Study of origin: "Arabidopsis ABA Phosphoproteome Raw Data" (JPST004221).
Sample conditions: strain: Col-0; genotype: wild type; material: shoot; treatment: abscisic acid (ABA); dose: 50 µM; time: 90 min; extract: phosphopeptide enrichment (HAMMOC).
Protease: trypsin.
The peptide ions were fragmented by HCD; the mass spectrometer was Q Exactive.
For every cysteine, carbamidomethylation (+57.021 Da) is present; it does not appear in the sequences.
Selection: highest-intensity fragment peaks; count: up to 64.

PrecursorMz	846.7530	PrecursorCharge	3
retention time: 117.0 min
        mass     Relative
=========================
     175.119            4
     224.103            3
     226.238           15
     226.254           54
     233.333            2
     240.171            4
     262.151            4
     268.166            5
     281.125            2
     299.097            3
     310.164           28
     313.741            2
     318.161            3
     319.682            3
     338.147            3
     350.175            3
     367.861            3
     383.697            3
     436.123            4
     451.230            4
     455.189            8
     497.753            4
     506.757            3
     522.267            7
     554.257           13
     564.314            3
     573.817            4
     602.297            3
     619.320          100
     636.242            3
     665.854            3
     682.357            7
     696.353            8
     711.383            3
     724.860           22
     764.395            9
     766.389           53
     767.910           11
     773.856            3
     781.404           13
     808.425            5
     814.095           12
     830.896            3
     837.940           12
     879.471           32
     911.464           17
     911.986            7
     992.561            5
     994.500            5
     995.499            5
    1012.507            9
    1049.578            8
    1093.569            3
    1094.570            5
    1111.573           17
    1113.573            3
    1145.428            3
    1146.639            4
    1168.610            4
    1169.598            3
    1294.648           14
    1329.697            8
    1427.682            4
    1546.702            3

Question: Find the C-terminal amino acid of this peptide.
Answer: R = arginine.

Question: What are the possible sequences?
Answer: VPNQDPLFTVGGS[+79.9663]PGLLFPPYSR [98%]

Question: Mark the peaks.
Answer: {"175.119": "y1", "262.151": "y2", "522.267": "y4", "619.320": "y5", "310.164": "y5^2", "766.389": "y6", "383.697": "y6^2", "879.471": "y7", "992.561": "y8", "1049.578": "y9", "1146.639": "y10", "573.817": "y10^2", "1427.682": "y13", "554.257": "b5", "764.395": "b7", "911.464": "b8", "1012.507": "b9", "1111.573": "b10", "1168.610": "b11", "1546.702": "b15", "602.297": "y5-NH3", "1329.697": "y13-H3PO4", "994.500": "b9-H2O", "1093.569": "b10-H2O", "1294.648": "b13-H3PO4", "814.095": "parent-H3PO4^3", "268.166": "int PGL", "455.189": "int PNQD", "995.499": "b9-H2O isotope"}

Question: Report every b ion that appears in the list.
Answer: b5, b7, b8, b9, b10, b11 and b15.

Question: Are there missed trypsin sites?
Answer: No missed sites.

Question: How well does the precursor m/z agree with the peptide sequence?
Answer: The calculated m/z comes out at 846.7525, for an error of +0.6 ppm.